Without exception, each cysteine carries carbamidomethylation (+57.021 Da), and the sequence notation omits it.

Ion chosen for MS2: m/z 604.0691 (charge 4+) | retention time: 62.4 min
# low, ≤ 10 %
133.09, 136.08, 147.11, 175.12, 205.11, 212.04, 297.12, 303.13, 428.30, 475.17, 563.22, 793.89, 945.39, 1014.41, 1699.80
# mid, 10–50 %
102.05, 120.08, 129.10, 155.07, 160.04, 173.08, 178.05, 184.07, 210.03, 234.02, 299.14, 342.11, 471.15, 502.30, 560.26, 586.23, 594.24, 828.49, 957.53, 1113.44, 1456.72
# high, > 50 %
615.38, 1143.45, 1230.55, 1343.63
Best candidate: WAKGHYTEGAELIENVLEVVR
Estimated confidence: 90%
Molecular formula: C109H169N29O33 | Calculated monoisotopic mass: 2412.2438 Da | Mass error: +1.5 ppm | Matched intensity: 44% | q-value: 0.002 | Measured neutral mass: 2412.247 Da | Residues whose order the peaks leave open: W1-E11, E18-V20
Interpreted peaks: y1 = 175.12, y4 = 502.30, y5 = 615.38, y7 = 828.49, y8 = 957.53, b11 = 1230.55, b12 = 1343.63, b13 = 1456.72, b15 = 1699.80, immonium E = 102.05, immonium Y = 136.08

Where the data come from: The sample comes from Homo sapiens. Sample preparation did not include digestion with a protease. The measurements were made on Q Exactive.